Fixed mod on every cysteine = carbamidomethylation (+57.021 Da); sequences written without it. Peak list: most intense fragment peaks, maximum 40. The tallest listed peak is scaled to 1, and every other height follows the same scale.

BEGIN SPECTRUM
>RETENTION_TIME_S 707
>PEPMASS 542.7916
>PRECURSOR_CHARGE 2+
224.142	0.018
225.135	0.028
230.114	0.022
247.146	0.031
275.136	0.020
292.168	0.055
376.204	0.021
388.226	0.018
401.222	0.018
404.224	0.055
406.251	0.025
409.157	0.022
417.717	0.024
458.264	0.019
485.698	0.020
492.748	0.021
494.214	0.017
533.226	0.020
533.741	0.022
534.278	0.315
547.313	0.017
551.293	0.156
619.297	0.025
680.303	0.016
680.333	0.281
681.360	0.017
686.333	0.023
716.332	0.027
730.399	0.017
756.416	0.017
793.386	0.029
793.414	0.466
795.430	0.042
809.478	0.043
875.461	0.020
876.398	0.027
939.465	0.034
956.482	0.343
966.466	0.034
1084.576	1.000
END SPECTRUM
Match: KYLEFTQR (very high)
Modifications: none
Molecular formula: C50H77N13O14
Monoisotopic mass: 1083.5713 Da
Mass error: -2.4 ppm
Bonds covered: 5 of 7
Protein match: Tetratricopeptide TPR_2 repeat protein (Amuc_1240, B2URI0)
Protein positions: 61-68
Neutral mass: 1083.569 Da
Peak annotations:
mz,ion
230.114,int(TQ)
275.136,b2-17
292.168,b2
388.226,b3-17
404.224,y3
534.278,precursor-17^2
551.293,y4
680.333,y5
681.360,b5
793.414,y6
956.482,y7
1084.576,precursor

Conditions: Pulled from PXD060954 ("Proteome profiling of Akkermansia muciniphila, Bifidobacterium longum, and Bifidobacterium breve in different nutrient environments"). This one is from Akkermansia muciniphila ATCC BAA-835. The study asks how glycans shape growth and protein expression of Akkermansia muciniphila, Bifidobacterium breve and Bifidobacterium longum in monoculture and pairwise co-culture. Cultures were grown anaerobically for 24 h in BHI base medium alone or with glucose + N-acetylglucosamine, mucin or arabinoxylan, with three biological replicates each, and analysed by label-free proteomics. Cell pellets lysed in 8 M urea, reduced, FASP alkylation and trypsin digestion, C18 ZipTip desalting; nanoElute C18 (25 cm Aurora) separation on a timsTOF Pro in positive DDA-PASEF mode; spectral counting (NSAF) quantification. Proteins were proteolysed with trypsin. Tandem mass spectra were obtained on timsTOF Pro.